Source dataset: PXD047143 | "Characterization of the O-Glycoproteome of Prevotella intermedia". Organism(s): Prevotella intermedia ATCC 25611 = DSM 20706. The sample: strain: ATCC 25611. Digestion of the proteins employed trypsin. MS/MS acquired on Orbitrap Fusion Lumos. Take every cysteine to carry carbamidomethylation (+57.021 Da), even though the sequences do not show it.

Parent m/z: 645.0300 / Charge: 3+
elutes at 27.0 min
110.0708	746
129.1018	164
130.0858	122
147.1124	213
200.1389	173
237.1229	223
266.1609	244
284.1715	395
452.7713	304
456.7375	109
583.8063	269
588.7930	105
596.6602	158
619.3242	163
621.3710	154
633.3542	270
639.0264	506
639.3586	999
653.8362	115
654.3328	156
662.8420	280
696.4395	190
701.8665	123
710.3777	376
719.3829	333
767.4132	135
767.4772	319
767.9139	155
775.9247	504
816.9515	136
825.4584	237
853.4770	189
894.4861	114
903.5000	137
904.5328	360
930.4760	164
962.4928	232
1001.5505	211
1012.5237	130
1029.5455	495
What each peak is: imm H at 110.0708, y1-18 at 129.1018, y1-17 at 130.0858, y1 at 147.1124, a2 at 200.1389, y2-18 at 266.1609, y2 at 284.1715, y8(2+) at 452.7713, b8-18(2+) at 456.7375, b10(2+) at 583.8063, b11(2+) at 619.3242, prec-18(3+) at 639.0264, prec-17(3+) at 639.3586, b12-18(2+) at 653.8362, b12-17(2+) at 654.3328, b12(2+) at 662.8420, y6 at 696.4395, b13-18(2+) at 710.3777, b13(2+) at 719.3829, b14-17(2+) at 767.4132, y7 at 767.4772, b14-17(2+) 13C at 767.9139, b14(2+) at 775.9247, b15-17(2+) at 816.9515, b15(2+) at 825.4584, y15(2+) at 853.4770, y8 at 904.5328, b8 at 930.4760, a9 at 1001.5505, b9-17 at 1012.5237, b9 at 1029.5455
Leading candidate: QVYRPGQTVHASLLVHK (prob. 99%)
Mods: none
Monoisotopic mass: 1932.0694 Da
Share of listed intensity explained: 85%
Bond coverage: 10 of 16
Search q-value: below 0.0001